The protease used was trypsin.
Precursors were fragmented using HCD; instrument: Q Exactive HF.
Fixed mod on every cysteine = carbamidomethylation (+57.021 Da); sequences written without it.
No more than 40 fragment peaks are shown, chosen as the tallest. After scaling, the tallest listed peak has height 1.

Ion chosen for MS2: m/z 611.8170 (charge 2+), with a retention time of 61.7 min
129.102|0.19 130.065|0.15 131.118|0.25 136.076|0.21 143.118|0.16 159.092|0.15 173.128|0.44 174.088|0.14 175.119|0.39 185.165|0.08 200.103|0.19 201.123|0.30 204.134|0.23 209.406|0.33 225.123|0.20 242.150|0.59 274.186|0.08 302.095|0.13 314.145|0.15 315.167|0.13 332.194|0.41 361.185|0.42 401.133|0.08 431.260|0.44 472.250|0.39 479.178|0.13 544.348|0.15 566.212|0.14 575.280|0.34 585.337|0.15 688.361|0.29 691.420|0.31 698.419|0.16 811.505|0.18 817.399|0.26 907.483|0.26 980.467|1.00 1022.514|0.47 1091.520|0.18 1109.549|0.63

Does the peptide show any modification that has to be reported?
No.

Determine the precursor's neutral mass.
Using (m/z − 1.00728) × 2, the mass is 1221.619 Da.

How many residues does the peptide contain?
The peptide has 11 residues.

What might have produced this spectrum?
1) ISDSEFIVQGK [99%]

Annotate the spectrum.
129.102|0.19[y1-H2O] 130.065|0.15[unassigned] 131.118|0.25[unassigned] 136.076|0.21[unassigned] 143.118|0.16[unassigned] 159.092|0.15[unassigned] 173.128|0.44[a2] 174.088|0.14[unassigned] 175.119|0.39[unassigned] 185.165|0.08[unassigned] 200.103|0.19[unassigned] 201.123|0.30[b2] 204.134|0.23[y2] 209.406|0.33[unassigned] 225.123|0.20[unassigned] 242.150|0.59[unassigned] 274.186|0.08[unassigned] 302.095|0.13[unassigned] 314.145|0.15[unassigned] 315.167|0.13[y3-NH3] 332.194|0.41[y3] 361.185|0.42[unassigned] 401.133|0.08[unassigned] 431.260|0.44[y4] 472.250|0.39[unassigned] 479.178|0.13[internal DSEF] 544.348|0.15[y5] 566.212|0.14[unassigned] 575.280|0.34[unassigned] 585.337|0.15[unassigned] 688.361|0.29[unassigned] 691.420|0.31[y6] 698.419|0.16[unassigned] 811.505|0.18[unassigned] 817.399|0.26[unassigned] 907.483|0.26[y8] 980.467|1.00[unassigned] 1022.514|0.47[y9] 1091.520|0.18[unassigned] 1109.549|0.63[y10]
Probable second peptide in the scan: AQNVIILPNNK (2+), giving b2 200.103, b3 314.145, y4 472.250, y5 585.337, y6 698.419, y7 811.505